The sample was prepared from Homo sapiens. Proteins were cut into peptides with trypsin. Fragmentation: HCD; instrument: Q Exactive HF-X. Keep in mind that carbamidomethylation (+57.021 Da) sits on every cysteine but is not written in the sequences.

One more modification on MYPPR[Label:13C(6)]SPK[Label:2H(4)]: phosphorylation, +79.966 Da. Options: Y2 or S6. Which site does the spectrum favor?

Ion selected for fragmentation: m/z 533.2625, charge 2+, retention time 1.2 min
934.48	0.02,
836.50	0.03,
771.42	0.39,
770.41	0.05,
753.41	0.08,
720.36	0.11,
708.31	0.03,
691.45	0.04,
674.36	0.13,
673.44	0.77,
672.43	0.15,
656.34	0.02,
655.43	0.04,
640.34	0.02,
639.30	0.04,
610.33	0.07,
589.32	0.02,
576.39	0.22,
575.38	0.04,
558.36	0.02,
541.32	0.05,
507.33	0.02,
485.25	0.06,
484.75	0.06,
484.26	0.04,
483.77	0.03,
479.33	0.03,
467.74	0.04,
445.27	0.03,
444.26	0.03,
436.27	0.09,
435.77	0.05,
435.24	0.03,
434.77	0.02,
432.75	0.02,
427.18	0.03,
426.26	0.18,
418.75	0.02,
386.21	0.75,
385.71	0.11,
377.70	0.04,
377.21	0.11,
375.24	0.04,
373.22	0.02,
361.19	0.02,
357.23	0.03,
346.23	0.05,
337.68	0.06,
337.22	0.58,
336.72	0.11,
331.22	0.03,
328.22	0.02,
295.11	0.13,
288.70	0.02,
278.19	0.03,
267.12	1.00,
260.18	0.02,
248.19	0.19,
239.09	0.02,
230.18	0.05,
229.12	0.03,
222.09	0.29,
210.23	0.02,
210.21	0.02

y6^2+ at 386.21, y5 at 674.36 and y6 at 771.42: consistent with S6, not with Y2. Answer: S6 (MYPPR[Label:13C(6)]S[Phospho]PK[Label:2H(4)]).

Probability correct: 99%
Annotated peaks: 230.18: y2-H2O, 248.19: y2, 260.18: PR[Label:13C(6)] internal, 267.12: a2, 288.70: y5-H3PO4^2+, 295.11: b2, 337.22: y6-H3PO4^2+, 337.68: y5^2+, 357.23: PPR[Label:13C(6)] internal, 377.21: y6-H2O^2+, 377.70: y6-NH3^2+, 386.21: y6^2+, 418.75: y7-H3PO4^2+, 467.74: y7^2+, 479.33: y4-H3PO4, 576.39: y5-H3PO4, 673.44: y6-H3PO4, 674.36: y5, 720.36: b6-H3PO4, 753.41: y6-H2O, 771.42: y6, 836.50: y7-H3PO4, 934.48: y7